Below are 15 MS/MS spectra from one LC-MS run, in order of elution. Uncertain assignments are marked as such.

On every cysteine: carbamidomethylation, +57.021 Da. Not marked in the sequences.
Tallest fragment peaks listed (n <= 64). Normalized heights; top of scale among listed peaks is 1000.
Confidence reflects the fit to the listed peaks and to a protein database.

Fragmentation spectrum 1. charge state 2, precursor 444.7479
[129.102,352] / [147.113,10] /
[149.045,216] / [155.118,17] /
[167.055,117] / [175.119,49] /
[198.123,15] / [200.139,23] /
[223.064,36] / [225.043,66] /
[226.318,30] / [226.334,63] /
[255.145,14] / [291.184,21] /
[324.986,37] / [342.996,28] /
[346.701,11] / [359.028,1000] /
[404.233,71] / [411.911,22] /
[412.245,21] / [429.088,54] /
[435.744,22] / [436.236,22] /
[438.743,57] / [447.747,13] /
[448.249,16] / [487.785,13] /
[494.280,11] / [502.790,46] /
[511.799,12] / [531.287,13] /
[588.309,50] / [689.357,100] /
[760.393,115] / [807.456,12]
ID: KATGSATPR
Probability: 90%
Formula: C36H65N13O13
Taxon: Rattus norvegicus
Order not fixed by the main ion series: S5-P8
Interpreted peaks: 175.12 [y1]; 200.14 [b2]; 255.15 [y2-NH3]; 435.74 [parent-H2O(2+)]; 436.24 [parent-NH3(2+)]; 531.29 [y5]; 588.31 [y6]; 689.36 [y7]; 760.39 [y8]

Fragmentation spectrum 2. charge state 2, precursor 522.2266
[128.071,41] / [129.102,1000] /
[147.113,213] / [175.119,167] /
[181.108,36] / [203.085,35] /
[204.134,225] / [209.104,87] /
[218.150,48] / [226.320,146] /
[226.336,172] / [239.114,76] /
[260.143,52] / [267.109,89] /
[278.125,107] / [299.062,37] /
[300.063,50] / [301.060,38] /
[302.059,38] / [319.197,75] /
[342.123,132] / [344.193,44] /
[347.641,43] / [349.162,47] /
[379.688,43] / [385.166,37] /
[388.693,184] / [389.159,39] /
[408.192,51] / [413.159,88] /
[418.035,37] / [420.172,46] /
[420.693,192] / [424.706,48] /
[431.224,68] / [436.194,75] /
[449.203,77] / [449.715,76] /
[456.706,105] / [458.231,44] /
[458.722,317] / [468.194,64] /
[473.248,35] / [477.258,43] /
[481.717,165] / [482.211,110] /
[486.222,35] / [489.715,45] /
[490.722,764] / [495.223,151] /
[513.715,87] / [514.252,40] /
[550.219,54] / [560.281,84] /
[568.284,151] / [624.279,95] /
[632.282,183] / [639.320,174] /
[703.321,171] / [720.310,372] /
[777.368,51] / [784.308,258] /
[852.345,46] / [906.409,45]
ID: MKCSSM(ox)QR
Probability: 90%
Formula: C38H70N14O14S3
Taxon: Rattus norvegicus
Order not fixed by the main ion series: S4-Q7
Interpreted peaks: 175.12 [y1]; 260.14 [b2]; 420.17 [b3]; 424.71 [y7-CH4SO(2+)]; 456.71 [y7(2+)]; 473.25 [y4-CH4SO]; 513.72 [parent-NH3(2+)]; 560.28 [y5-CH4SO]; 624.28 [y5]; 720.31 [y6-CH4SO]; 784.31 [y6]

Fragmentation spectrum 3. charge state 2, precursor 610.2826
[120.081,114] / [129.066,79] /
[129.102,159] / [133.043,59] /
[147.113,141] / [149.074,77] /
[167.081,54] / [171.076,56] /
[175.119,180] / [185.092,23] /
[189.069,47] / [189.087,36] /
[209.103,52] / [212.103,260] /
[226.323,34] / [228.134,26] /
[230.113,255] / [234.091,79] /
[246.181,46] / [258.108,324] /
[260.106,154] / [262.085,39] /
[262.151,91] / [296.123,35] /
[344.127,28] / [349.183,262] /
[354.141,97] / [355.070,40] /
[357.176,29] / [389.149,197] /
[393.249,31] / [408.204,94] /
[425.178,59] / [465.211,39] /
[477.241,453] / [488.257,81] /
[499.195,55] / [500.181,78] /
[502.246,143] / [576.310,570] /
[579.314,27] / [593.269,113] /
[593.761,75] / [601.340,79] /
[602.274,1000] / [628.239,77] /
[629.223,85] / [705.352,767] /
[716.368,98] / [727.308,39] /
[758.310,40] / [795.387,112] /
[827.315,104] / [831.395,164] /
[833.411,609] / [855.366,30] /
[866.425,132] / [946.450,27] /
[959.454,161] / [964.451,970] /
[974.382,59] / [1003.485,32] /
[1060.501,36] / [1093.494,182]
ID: SEHASEGEFVK
Probability: 90%
Formula: C52H78N14O20
Taxon: Rattus norvegicus
Order not fixed by the main ion series: S1-E2, S5-E6, G7-E8
Interpreted peaks: 120.08 [imm F]; 129.10 [y1-H2O]; 147.11 [y1]; 189.09 [a2]; 246.18 [y2]; 354.14 [b3]; 393.25 [y3]; 425.18 [b4]; 502.25 [y9(2+)]; 579.31 [y5]; 795.39 [y7]; 827.32 [b8]; 866.43 [y8]; 974.38 [b9]; 1003.49 [y9]
Likely co-fragmented peptide: QEMQEVQSSR (2+), giving 175.12 [y1]; 258.11 [b2]; 262.15 [y2]; 349.18 [y3]; 389.15 [b3]; 477.24 [y4]; 576.31 [y5]; 705.35 [y6]; 833.41 [y7]; 964.45 [y8]; 1093.49 [y9]

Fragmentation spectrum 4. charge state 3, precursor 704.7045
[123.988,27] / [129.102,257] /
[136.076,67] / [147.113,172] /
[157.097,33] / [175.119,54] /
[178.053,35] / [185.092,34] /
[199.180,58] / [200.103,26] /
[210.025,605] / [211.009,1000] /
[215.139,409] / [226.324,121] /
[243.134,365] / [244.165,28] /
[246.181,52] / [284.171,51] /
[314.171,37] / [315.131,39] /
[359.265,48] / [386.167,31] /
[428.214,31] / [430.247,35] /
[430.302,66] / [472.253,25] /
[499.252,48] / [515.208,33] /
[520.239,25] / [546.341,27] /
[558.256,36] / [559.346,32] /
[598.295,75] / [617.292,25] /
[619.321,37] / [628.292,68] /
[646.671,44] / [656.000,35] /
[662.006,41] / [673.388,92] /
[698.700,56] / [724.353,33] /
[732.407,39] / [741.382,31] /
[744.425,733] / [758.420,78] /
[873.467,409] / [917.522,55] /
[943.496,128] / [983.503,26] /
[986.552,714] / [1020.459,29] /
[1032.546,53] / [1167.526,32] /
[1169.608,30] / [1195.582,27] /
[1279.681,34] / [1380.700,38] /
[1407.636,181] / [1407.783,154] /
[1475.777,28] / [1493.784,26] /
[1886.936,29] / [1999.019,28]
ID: ILYRPDGQHDGKLFSTHK
Probability: 99%
Formula: C95H146N28O27
Taxon: Rattus norvegicus
Order not fixed by the main ion series: L2-R4, P5-D6, G7-Q8, G11-K12, S15-T16
Interpreted peaks: 129.10 [y1-H2O]; 136.08 [imm Y]; 147.11 [y1]; 199.18 [a2]; 284.17 [y2]; 472.25 [y4]; 546.34 [b4]; 598.30 [b10(2+)]; 619.32 [y5]; 698.70 [parent-H2O(3+)]; 732.41 [y6]; 758.42 [b6]; 917.52 [y8]; 943.50 [b8]; 983.50 [b17(2+)]; 1032.55 [y9]; 1169.61 [y10]; 1195.58 [b10]; 1380.70 [b12]; 1475.78 [b13-H2O]; 1493.78 [b13]; 1999.02 [y17]

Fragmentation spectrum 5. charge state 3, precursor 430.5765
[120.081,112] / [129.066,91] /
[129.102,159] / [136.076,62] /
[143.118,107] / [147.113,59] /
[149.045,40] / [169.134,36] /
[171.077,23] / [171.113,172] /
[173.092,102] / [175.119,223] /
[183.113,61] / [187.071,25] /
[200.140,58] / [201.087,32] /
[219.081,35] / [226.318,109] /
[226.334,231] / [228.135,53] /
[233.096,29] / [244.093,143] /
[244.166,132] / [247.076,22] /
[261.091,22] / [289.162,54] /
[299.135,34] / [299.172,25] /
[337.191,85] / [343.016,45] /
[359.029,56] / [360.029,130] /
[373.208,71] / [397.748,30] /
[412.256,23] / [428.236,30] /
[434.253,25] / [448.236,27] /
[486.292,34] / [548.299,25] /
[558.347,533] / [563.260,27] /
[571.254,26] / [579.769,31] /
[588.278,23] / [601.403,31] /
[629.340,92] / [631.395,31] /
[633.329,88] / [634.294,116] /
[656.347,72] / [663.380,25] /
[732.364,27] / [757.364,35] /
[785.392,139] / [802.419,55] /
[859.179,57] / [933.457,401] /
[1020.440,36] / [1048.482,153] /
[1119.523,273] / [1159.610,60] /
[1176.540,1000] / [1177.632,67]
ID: LFRPDLNMKR
Probability: 90%
Formula: C57H96N18O14S
Order not fixed by the main ion series: L1-D5, M8-K9
Interpreted peaks: 120.08 [imm F]; 175.12 [y1]; 428.24 [y7-H2O(2+)]; 434.25 [y3]; 548.30 [y4]; 629.34 [b5]; 1159.61 [y9-NH3]
Likely co-fragmented peptide: LGADMEDLRNR (3+), giving 171.11 [b2]; 289.16 [y2]; 558.35 [y4]; 802.42 [y6]; 933.46 [y7]; 1048.48 [y8]; 1119.52 [y9]; 1176.54 [y10]

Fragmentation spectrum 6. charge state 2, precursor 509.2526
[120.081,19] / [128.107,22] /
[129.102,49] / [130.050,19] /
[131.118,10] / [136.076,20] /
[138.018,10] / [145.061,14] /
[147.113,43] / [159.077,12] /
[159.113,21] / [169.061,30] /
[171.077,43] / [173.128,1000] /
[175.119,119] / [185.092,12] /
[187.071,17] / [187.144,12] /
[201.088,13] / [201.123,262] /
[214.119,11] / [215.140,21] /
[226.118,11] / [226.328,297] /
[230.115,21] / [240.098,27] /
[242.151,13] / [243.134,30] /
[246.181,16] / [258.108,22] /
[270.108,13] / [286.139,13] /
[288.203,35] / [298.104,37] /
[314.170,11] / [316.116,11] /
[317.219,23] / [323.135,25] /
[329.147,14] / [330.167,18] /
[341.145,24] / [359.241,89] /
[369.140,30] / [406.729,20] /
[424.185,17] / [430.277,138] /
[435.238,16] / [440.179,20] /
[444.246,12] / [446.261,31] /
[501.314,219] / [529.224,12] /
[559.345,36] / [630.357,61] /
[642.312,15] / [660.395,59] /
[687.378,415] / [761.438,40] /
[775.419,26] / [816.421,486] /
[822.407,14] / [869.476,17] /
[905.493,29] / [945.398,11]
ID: EQEEAAALR picked at isotope +1
Probability: 90%
Formula: C41H69N13O17
Order not fixed by the main ion series: E1-Q2
Interpreted peaks: 175.12 [y1]; 230.12 [a2]; 240.10 [b2-H2O]; 258.11 [b2]; 288.20 [y2]; 359.24 [y3]; 369.14 [b3-H2O]; 430.28 [y4]; 501.31 [y5]; 630.36 [y6]

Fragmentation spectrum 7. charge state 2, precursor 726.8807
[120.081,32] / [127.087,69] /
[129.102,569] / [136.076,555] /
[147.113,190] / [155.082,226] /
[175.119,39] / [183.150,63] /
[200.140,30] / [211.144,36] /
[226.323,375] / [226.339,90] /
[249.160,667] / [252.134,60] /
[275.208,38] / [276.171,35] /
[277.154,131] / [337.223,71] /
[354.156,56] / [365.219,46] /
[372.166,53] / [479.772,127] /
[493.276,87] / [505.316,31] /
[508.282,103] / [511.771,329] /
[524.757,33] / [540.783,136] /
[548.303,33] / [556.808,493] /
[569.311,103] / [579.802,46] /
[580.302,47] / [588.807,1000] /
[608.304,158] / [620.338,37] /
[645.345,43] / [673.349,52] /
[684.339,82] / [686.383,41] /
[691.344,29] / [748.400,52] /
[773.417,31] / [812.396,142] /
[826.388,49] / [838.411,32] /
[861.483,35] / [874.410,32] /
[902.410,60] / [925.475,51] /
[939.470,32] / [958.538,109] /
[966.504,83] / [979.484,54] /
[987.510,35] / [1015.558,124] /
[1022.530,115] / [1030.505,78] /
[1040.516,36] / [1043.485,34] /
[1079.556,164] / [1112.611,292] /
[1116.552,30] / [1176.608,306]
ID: YLPGPLQDM(ox)FKK
Probability: 99%
Formula: C68H105N15O18S
Order not fixed by the main ion series: M9-F10
Interpreted peaks: 120.08 [imm F]; 127.09 [int. PG-CO]; 129.10 [y1-H2O]; 136.08 [imm Y]; 147.11 [y1]; 155.08 [int. PG]; 183.15 [int. LP-CO]; 211.14 [int. LP]; 249.16 [a2]; 252.13 [int. PGP]; 275.21 [y2]; 276.17 [int. FK]; 277.15 [b2]; 365.22 [int. LPGP]; 479.77 [y8-CH4SO(2+)]; 493.28 [int. PGPLQ]; 505.32 [y4-CH4SO]; 511.77 [y8(2+)]; 556.81 [y10-CH4SO(2+)]; 569.31 [y4]; 579.80 [y10-H2O(2+)]; 580.30 [y10-H2O(2+) isotope]; 588.81 [y10(2+)]; 608.30 [int. PGPLQD]; 620.34 [y5-CH4SO]; 645.35 [y11(2+)]; 684.34 [y5]; 748.40 [y6-CH4SO]; 812.40 [y6]; 861.48 [y7-CH4SO]; 925.48 [y7]; 958.54 [y8-CH4SO]; 1015.56 [y9-CH4SO]; 1022.53 [y8]; 1079.56 [y9]; 1112.61 [y10-CH4SO]; 1176.61 [y10]

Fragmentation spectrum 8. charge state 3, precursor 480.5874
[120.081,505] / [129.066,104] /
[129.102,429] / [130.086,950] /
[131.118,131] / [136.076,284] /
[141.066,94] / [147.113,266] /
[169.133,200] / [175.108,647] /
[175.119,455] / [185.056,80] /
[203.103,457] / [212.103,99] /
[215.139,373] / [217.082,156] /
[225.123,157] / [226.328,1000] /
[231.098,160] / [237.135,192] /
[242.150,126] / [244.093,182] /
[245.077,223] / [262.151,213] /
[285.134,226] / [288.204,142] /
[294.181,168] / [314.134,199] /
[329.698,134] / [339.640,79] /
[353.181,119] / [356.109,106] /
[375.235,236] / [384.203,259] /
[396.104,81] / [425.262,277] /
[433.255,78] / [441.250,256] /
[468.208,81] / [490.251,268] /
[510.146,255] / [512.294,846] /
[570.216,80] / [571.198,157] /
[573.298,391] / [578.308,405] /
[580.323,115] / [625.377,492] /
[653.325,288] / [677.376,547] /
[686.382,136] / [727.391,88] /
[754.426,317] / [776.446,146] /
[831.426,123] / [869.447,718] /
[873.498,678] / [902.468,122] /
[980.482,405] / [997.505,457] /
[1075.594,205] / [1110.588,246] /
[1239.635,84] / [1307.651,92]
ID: LSRTDLTDYLSR
Probability: 90%
Formula: C61H102N18O22
Taxon: Rattus norvegicus
Order not fixed by the main ion series: L1-S2, R3-D5, D8-Y9
Interpreted peaks: 136.08 [imm Y]; 175.12 [y1]; 262.15 [y2]; 375.24 [y3]; 441.25 [b4-NH3]; 573.30 [b5]; 653.33 [y5]; 686.38 [b6]; 1239.64 [y10]

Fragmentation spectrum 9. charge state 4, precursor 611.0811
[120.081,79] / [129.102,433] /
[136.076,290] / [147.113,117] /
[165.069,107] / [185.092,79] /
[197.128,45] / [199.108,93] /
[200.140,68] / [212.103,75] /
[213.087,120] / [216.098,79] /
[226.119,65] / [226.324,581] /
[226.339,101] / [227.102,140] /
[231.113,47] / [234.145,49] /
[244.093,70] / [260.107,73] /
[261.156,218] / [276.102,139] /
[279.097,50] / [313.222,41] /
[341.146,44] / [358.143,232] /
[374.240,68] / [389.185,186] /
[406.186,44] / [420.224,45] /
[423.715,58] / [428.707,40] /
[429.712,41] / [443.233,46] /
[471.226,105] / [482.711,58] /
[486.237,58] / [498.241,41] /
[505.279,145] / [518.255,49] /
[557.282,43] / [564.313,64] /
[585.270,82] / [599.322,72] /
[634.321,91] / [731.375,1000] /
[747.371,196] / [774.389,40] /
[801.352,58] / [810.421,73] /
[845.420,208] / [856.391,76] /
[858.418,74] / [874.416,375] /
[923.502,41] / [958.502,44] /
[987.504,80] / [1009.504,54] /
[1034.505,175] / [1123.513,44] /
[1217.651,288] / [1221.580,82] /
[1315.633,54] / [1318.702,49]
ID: AKIIAEGANGPTTPEADKIFLER
Probability: 60%
Lower-ranked matches: something else [40%]
Interpreted peaks: 120.08 [imm F]; 200.14 [b2]; 313.22 [b3]; 564.31 [y4]; 1217.65 [y10]; 1318.70 [y11]
Likely co-fragmented peptide: M(ox)QLKPMEINPEMLNK (3+), giving 147.11 [y1]; 261.16 [y2]; 276.10 [b2]; 374.24 [y3]; 389.19 [b3]; 505.28 [y4]; 634.32 [y5]; 731.38 [y6]; 845.42 [y7]; 874.42 [b7]; 958.50 [y8]; 987.50 [b8]; 1315.63 [y11]

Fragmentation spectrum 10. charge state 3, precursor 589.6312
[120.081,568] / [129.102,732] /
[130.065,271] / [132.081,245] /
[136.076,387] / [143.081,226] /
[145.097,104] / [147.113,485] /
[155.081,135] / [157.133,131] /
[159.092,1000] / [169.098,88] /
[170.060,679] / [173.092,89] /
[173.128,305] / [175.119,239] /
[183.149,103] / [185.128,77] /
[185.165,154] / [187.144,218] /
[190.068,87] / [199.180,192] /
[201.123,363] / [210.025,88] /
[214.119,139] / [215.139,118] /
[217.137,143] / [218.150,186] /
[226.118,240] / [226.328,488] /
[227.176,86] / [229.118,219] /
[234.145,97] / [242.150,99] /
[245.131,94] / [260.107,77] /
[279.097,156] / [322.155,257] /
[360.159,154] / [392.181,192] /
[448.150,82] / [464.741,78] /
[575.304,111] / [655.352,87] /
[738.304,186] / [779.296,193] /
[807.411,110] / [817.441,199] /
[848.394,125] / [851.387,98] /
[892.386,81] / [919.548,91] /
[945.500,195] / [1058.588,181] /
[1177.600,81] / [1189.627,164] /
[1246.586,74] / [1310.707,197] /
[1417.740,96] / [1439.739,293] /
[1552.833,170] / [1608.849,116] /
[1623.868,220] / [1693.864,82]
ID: WYDLMIQNKDELAK
Probability: 99%
Formula: C80H123N19O24S
Taxon: Rattus norvegicus
Order not fixed by the main ion series: W1-Y2, D3-L4, N8-K9, D10-L12
Interpreted peaks: 129.10 [y1-H2O]; 136.08 [imm Y]; 147.11 [y1]; 159.09 [imm W]; 201.12 [y2-NH3]; 218.15 [y2]; 322.16 [a2]; 360.16 [int. DLM]; 392.18 [int. YDL]; 464.74 [y8-NH3(2+)]; 575.30 [y5]; 817.44 [y7]; 945.50 [y8]; 1058.59 [y9]; 1189.63 [y10]; 1417.74 [y12]

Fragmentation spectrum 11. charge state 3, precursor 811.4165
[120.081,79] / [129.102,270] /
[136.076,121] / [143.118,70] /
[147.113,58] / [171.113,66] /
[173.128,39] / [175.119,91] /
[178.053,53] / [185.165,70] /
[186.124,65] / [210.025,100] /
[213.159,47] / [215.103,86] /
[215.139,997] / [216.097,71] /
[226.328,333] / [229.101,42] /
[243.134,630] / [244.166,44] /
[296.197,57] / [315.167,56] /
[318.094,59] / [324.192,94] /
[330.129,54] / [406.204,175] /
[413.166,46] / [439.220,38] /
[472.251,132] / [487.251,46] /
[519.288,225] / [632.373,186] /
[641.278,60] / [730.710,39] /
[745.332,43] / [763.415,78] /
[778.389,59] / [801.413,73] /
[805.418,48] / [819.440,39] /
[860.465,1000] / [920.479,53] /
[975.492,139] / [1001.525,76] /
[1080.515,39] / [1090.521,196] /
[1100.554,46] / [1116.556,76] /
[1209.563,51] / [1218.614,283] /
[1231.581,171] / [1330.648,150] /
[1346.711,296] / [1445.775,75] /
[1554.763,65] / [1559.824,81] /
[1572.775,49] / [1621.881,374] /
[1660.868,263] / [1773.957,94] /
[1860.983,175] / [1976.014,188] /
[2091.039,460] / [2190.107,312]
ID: ELVDDSITNVKKDDPMLLSSGR
Probability: 99%
Formula: C102H174N28O38S
Taxon: Rattus norvegicus
Order not fixed by the main ion series: E1-L2, S19-G21
Interpreted peaks: 175.12 [y1]; 185.17 [int. LV-CO]; 213.16 [int. LV]; 215.10 [int. VD]; 215.14 [a2]; 216.10 [int. TN]; 229.10 [int. PM]; 243.13 [b2]; 315.17 [int. TNV]; 318.09 [int. DDS]; 324.19 [b3-H2O]; 330.13 [int. VDD]; 406.20 [y4]; 439.22 [b4-H2O]; 487.25 [int. KKDD]; 519.29 [y5]; 632.37 [y6]; 641.28 [b6-H2O]; 730.71 [y20(3+)]; 763.42 [y7]; 805.42 [parent-H2O(3+)]; 860.47 [y8]; 975.49 [y9]; 1090.52 [y10]; 1218.61 [y11]; 1346.71 [y12]; 1445.78 [y13]; 1554.76 [b14-H2O]; 1559.82 [y14]; 1572.78 [b14]; 1660.87 [y15]; 1773.96 [y16]; 1860.98 [y17]; 1976.01 [y18]; 2091.04 [y19]; 2190.11 [y20]

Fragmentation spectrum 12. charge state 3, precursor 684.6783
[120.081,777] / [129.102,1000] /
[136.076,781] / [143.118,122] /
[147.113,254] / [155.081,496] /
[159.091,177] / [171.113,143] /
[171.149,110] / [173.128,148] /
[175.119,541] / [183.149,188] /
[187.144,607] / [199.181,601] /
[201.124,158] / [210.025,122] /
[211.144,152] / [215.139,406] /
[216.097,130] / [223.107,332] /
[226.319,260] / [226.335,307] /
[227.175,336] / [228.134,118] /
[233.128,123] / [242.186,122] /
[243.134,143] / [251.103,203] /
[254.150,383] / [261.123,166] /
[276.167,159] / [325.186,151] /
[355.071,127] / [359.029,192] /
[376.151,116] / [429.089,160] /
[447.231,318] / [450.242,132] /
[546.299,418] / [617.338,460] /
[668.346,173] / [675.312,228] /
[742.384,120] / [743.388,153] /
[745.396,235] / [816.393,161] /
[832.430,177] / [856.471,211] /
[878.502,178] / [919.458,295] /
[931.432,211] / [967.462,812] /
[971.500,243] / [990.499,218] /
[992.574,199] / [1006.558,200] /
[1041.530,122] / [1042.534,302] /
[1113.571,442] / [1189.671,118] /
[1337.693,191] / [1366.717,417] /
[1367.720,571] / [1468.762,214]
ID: LGNDFMGLTLASSQAVSNAR
Probability: 90%
Formula: C86H142N26O30S
Order not fixed by the main ion series: L1-G2, N3-L10, S17-A19
Interpreted peaks: 120.08 [imm F]; 143.12 [a2]; 171.11 [b2]; 175.12 [y1]; 447.23 [y4]; 546.30 [y5]; 617.34 [y6]; 745.40 [y7]; 832.43 [y8]; 919.46 [y9]; 931.43 [b9-H2O]; 990.50 [y10]

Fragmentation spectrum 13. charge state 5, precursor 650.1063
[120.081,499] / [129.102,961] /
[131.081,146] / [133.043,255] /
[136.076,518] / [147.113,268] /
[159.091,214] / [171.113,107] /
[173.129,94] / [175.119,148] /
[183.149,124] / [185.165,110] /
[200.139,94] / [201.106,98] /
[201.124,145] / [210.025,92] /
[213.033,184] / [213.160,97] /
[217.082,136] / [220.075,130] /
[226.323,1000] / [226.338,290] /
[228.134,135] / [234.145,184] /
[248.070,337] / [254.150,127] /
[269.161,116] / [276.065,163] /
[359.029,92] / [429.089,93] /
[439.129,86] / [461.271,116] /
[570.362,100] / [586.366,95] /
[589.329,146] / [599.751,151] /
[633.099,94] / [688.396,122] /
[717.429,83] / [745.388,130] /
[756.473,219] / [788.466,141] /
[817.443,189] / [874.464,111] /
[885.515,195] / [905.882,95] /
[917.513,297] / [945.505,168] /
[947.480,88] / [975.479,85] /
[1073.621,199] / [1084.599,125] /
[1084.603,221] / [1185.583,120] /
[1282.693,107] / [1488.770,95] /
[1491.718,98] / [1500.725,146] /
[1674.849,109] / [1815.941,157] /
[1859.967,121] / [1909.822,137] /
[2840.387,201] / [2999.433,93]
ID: SCCDYALHVDITHWNDSVKQEVQNLSK
Probability: 90%
Formula: C138H212N40O47S2
Taxon: Rattus norvegicus
Order not fixed by the main ion series: S1-C2, C3-H13, N15-K19, N24-L25
Interpreted peaks: 129.10 [y1-H2O]; 133.04 [imm C(cam)]; 136.08 [imm Y]; 147.11 [y1]; 159.09 [imm W]; 220.08 [a2]; 234.15 [y2]; 248.07 [b2]; 439.13 [int. CDY]; 461.27 [y4]; 589.33 [y5]; 688.40 [y6]; 817.44 [y7]; 945.51 [y8]; 1488.77 [y13]; 1491.72 [y25-NH3(2+)]; 1674.85 [y14]; 2999.43 [y25]

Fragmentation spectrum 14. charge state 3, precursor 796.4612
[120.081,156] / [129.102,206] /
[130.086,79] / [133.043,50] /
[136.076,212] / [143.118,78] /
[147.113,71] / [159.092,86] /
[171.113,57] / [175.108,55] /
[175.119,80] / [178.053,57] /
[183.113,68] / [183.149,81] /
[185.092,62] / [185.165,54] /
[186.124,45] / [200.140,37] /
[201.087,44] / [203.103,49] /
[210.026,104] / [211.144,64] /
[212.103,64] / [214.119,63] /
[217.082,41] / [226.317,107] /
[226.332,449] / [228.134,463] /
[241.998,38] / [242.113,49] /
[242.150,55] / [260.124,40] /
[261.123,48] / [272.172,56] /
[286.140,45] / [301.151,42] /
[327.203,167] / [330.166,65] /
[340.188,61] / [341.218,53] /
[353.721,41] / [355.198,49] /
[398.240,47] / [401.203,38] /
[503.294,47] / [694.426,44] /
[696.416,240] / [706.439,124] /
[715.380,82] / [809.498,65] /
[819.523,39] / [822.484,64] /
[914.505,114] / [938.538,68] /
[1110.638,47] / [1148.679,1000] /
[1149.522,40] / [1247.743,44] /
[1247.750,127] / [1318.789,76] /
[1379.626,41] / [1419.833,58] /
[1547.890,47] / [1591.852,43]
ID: LNVASELIQTAVPLELPQAKPR
Probability: 99%
Formula: C107H183N29O32
Taxon: Rattus norvegicus
Order not fixed by the main ion series: L1-N2, S5-I8, P13-L14, P17-K20
Interpreted peaks: 143.12 [int. VA-CO]; 171.11 [int. VA]; 175.12 [y1]; 183.15 [int. PL-CO]; 186.12 [int. NV-CO]; 200.14 [a2]; 211.14 [int. PL]; 214.12 [int. NV]; 217.08 [int. SE]; 228.13 [b2]; 242.15 [int. IQ]; 272.17 [y2]; 301.15 [int. QTA]; 327.20 [b3]; 330.17 [int. SEL]; 340.19 [int. PLE]; 398.24 [b4]; 401.20 [int. ASEL]; 696.42 [y6]; 809.50 [y7]; 938.54 [y8]; 1148.68 [y10]; 1247.75 [y11]; 1318.79 [y12]; 1419.83 [y13]; 1547.89 [y14]

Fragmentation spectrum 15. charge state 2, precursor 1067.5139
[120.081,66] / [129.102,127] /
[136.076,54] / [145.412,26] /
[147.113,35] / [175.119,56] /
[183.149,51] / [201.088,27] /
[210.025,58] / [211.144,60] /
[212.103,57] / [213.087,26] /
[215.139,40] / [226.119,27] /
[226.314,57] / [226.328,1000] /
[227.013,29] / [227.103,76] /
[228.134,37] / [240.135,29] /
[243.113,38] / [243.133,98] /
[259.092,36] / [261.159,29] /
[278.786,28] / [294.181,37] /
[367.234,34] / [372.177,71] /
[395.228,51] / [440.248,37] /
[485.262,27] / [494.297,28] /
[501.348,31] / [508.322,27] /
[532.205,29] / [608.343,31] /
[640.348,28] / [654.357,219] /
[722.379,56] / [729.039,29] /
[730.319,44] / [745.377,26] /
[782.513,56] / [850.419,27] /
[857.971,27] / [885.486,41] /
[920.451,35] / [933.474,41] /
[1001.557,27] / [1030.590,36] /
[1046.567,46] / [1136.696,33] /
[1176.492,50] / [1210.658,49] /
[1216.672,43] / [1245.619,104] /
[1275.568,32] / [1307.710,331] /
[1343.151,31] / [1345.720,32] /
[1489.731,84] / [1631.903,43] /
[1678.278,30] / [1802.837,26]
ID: LEELCPFPLDSLQQEMGK
Probability: 90%
Formula: C93H148N22O31S2
Taxon: Rattus norvegicus
Order not fixed by the main ion series: L1-E2, P6-F7, P8-D10, S11-G17
Interpreted peaks: 120.08 [imm F]; 129.10 [y1-H2O]; 147.11 [y1]; 215.14 [a2]; 243.13 [b2]; 372.18 [b3]; 485.26 [b4]; 745.38 [y13(2+)]; 920.45 [y8]; 1245.62 [y11]; 1489.73 [y13]

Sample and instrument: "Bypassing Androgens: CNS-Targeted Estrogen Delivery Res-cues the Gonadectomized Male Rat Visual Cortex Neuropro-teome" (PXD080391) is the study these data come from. Sample organism: Rattus norvegicus. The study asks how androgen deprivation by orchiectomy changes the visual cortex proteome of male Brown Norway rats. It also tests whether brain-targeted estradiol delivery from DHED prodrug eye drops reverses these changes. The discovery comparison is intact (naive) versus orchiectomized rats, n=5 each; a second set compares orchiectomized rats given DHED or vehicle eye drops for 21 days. Recorded for this sample: strain: Brown Norway; material: visual cortex. Enzymatic digestion was performed using trypsin. Instrument used: Orbitrap Exploris 480.